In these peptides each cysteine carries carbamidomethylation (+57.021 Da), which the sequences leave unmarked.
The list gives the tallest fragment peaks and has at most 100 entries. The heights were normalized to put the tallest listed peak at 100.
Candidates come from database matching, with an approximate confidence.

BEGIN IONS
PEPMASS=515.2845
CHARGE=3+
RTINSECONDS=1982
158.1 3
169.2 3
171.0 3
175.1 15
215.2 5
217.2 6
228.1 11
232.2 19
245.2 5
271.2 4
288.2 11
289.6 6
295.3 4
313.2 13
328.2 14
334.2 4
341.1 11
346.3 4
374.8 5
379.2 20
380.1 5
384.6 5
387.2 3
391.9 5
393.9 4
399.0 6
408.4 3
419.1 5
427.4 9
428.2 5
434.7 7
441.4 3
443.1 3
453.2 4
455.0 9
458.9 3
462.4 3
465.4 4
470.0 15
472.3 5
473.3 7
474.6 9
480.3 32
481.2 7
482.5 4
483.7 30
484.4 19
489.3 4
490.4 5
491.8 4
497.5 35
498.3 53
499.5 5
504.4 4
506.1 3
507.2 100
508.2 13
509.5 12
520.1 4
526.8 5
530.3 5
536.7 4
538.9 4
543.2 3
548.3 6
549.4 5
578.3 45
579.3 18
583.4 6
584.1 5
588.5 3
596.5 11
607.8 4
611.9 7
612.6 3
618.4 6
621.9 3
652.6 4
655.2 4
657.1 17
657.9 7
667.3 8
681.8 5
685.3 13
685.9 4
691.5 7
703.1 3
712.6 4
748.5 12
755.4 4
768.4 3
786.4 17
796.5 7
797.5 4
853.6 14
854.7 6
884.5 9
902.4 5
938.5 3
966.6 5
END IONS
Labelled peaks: 175.1 y1 +R | 232.2 y2 +G | 379.2 y3 +M[Oxidation] | 507.2 y4 +Q | 578.3 y5 +A | 691.5 y6 +L | 748.5 y7 +G | 228.1 b2 +RA | 497.5 b5 +GLV | 596.5 b6 +V | 796.5 b8 +AE | 853.6 b9 +G | 427.4 b9++ | 966.6 b10 +L | 483.7 b10++ | 583.4 b12++ +AQ | 657.1 b13++ +M[Oxidation] | 480.3 b5-NH3 | 474.6 y9++ or b10-H2O++ | 685.3 b14++ or y14-H2O++ | 380.1 y3 13C | 481.2 b5-NH3 13C | 508.2 y4 13C | 579.3 y5 13C | 797.5 b8 13C | 854.7 b9 13C
Ranked matches:
1) RAGLVVAEGLAQM[Oxidation]GR, probability 99%
Elemental formula: C64H114N22O20S; Precursor mass error: +1.1 ppm; Species: Cutibacterium granulosum; Precursor neutral mass: 1542.832 Da; Residues the ladder does not order: R1-A2, G3-V5, A7-E8

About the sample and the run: Species of origin: Cutibacterium granulosum DSM 20700. The digest was prepared with trypsin. Note that the data were acquired on Orbitrap Fusion Lumos with CID fragmentation. Expect fragment mass errors of up to 0.5 m/z.